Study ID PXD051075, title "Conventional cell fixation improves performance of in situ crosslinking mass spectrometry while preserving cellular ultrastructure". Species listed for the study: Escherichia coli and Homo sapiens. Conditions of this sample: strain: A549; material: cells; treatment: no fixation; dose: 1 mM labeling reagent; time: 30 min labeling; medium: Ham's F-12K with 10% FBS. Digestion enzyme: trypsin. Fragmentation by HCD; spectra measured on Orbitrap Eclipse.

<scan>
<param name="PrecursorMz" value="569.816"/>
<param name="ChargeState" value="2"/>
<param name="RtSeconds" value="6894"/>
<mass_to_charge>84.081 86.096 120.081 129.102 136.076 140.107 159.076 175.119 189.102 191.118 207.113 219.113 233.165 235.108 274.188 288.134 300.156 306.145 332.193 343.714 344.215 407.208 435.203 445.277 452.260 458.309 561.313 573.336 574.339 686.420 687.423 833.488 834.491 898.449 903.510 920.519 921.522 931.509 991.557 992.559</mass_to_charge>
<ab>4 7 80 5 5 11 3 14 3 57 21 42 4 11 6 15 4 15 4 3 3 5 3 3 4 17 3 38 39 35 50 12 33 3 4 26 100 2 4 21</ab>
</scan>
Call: FASFIDK(+56.03)VR (0.90)
Modifications: propionylation on K7; Elemental formula: C54H83N13O14; Calculated mass: 1137.6182 Da; Matched intensity: 57%; Bond coverage: 8 of 8; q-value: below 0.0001; Measured neutral mass: 1137.617 Da
Peak annotations:
  120.081 imm F
  191.118 a2
  219.113 b2
  573.336 y4
  686.420 y5
  920.519 y7
  207.113 internal-SF-28
  458.309 y3
  306.145 b3
  288.134 b3-18
  175.119 y1
  833.488 y6
  235.108 internal-SF
  86.096 imm L/I
  274.188 y2
  991.557 y8
  300.156 internal-DK(+56.03)
  435.203 b4-18
  159.076 internal-AS
  343.714 y5^2